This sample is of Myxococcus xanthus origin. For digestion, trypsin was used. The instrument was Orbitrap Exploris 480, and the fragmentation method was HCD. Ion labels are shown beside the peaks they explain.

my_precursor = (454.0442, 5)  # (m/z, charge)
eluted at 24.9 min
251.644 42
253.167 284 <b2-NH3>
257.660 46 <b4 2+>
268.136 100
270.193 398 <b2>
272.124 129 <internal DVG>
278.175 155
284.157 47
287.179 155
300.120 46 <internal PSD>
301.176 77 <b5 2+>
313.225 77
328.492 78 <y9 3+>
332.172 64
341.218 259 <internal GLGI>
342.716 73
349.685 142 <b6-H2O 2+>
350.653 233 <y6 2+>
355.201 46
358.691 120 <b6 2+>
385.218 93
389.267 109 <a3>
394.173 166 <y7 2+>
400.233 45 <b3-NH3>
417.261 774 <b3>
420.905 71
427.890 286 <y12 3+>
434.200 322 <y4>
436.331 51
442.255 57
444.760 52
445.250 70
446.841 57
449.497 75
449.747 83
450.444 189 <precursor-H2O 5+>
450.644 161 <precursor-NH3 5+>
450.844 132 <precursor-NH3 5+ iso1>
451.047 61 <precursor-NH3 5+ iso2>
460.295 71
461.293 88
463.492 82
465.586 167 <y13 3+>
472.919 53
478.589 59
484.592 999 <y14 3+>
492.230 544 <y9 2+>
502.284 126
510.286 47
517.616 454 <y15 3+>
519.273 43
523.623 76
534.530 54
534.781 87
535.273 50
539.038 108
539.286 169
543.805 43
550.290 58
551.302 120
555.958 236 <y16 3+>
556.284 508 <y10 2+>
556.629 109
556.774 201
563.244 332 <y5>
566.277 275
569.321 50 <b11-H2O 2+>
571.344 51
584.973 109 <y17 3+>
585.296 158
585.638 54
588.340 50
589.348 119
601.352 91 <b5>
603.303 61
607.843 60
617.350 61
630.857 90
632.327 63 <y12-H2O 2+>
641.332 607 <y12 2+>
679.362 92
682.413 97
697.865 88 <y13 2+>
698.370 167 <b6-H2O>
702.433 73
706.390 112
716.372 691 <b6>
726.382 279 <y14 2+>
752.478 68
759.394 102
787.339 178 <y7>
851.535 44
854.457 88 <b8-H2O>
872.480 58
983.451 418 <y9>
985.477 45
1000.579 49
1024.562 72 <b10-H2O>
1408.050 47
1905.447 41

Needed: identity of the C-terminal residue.
R, that is, arginine.

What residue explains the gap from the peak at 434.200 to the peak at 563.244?
The step is 129.044; glutamate (E) has residue mass 129.043 and matches it.

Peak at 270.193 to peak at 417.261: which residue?
The match is phenylalanine (F): gap 147.068, residue mass 147.068.

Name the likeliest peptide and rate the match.
IRFPSDVGLGIKPVSHEGSDR, confident

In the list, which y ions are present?
y4, y5, y6, y7, y9, y10, y12, y13, y14, y15, y16 and y17.

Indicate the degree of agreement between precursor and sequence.
Using the theoretical m/z of 454.0446, one obtains an error of -0.9 ppm.

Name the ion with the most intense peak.
For m/z 484.592, the assignment is y14 3+: the last 14 residues (GLGIKPVSHEGSDR), charge 3+.